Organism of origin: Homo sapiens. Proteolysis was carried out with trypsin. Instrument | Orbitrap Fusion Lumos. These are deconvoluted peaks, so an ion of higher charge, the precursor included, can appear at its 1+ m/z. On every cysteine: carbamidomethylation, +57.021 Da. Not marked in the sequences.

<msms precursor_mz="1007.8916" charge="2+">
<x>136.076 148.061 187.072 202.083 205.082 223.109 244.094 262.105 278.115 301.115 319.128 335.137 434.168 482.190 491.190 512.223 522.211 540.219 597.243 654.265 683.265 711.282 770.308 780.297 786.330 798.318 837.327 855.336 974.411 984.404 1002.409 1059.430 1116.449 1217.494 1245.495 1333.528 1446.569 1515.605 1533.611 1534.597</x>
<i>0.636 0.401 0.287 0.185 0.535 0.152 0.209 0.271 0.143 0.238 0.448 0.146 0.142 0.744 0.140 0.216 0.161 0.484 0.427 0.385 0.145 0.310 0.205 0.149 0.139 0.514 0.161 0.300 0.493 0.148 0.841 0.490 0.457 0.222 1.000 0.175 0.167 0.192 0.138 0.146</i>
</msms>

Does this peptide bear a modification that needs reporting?
No, none.

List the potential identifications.
GGSGGSHGGGSGFGGESGGSYGGGE
Posterior probability: 0.99

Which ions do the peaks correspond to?
136.076: imm Y | 148.061: y1 | 187.072: y2-H2O | 202.083: b3 | 205.082: y2 | 244.094: y3-H2O | 262.105: y3 | 278.115: int. YGG | 301.115: y4-H2O | 319.128: y4 | 335.137: int. YGGG | 482.190: y5 | 512.223: a7 | 522.211: b7-H2O | 540.219: b7 | 597.243: b8 | 654.265: b9 | 683.265: y8 | 711.282: b10 | 770.308: y9 | 780.297: b11-H2O | 798.318: b11 | 837.327: b12-H2O | 855.336: b12 | 974.411: a13 | 984.404: b13-H2O | 1002.409: b13 | 1059.430: b14 | 1116.449: b15 | 1217.494: y14 | 1245.495: b16 | 1446.569: b19 | 1515.605: b20-H2O | 1533.611: b20